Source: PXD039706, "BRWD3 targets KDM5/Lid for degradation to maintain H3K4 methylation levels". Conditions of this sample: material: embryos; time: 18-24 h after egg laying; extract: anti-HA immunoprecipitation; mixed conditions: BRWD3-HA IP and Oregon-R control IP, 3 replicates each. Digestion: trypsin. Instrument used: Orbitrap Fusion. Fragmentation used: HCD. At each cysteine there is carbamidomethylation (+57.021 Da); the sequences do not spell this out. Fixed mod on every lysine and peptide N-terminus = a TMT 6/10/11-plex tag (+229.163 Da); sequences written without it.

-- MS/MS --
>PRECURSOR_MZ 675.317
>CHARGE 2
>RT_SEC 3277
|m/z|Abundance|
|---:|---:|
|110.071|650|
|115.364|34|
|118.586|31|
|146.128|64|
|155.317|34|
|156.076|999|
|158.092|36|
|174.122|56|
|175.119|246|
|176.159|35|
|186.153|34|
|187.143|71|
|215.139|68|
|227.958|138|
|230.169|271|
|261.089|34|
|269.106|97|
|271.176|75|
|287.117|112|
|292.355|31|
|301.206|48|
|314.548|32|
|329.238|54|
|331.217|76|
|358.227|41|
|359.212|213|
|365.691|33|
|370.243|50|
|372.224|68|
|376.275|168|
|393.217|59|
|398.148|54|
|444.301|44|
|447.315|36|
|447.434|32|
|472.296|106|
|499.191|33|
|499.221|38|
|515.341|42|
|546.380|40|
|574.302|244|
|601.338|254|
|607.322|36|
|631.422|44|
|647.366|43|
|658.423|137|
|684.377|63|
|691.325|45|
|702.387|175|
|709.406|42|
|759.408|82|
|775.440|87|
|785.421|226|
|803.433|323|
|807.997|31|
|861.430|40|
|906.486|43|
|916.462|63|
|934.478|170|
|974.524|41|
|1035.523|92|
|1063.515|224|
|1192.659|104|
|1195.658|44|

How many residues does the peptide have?
9 amino acid residues.

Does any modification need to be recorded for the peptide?
No, there is none to report.

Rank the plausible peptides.
EIETTMEMH 99%

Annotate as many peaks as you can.
immonium H = 110.07, y1 = 156.08, cleaved tag = 230.17, internal-ME = 261.09, y2-H2O = 269.11, y2 = 287.12, a1 = 331.22, b1 = 359.21, y3-H2O = 398.15, a2 = 444.30, b2 = 472.30, b3 = 601.34, b4-H2O = 684.38, b4 = 702.39, a5 = 775.44, b5-H2O = 785.42, b5 = 803.43, b6-H2O = 916.46, b6 = 934.48, a7 = 1035.52, b7 = 1063.52

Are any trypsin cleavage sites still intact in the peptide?
No, none.

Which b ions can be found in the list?
b1, b2, b3, b4, b5, b6 and b7.